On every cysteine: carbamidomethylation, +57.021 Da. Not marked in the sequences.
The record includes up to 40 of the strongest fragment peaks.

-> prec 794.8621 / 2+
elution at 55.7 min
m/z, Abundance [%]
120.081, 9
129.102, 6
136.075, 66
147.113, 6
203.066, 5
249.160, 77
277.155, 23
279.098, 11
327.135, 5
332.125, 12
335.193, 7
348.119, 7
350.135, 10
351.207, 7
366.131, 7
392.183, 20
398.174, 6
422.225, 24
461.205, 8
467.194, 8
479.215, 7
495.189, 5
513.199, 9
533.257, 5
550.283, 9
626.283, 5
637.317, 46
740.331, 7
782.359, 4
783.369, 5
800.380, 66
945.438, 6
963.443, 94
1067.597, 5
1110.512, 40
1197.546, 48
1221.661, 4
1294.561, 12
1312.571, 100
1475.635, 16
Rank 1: LYDSFYYSQSSTK 99%
Modified residues: none | Molecular formula: C73H101N15O25 | Calculated monoisotopic mass: 1587.7093 Da | Precursor mass error: +0.2 ppm | Intensity explained: 94% | Bonds covered: 11 of 12 | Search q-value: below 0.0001 | Source protein: Uncharacterized protein (TGME49_260180, A0A125YTD8) | Residues: 32-44 | Protein's organism: Toxoplasma gondii | Residues whose order the peaks leave open: S11-T12
Annotation: 120.08 -> Imm-F; 129.10 -> y1-H2O; 136.08 -> Imm-Y; 147.11 -> y1; 203.07 -> internal DS; 249.16 -> a2; 277.16 -> b2; 279.10 -> internal YD; 327.14 -> internal YY; 332.13 -> internal DSF-H2O; 335.19 -> y3; 348.12 -> internal YDS-H2O; 350.14 -> internal DSF; 366.13 -> internal YDS; 392.18 -> b3; 398.17 -> internal SFY; 422.23 -> y4; 461.21 -> b4-H2O; 479.22 -> b4; 513.20 -> internal YDSF; 533.26 -> y5-NH3; 550.28 -> y5; 626.28 -> b5; 637.32 -> y6; 800.38 -> y7; 945.44 -> y8-H2O; 963.44 -> y8; 1110.51 -> y9; 1197.55 -> y10; 1294.56 -> y11-H2O; 1312.57 -> y11; 1475.64 -> y12

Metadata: The origin of the sample is Toxoplasma gondii ME49. Sample conditions: strain: ME49; extract: in-gel tryptic digest. Enzymatic digestion was performed using trypsin. Measurements were performed with Orbitrap Eclipse as the instrument.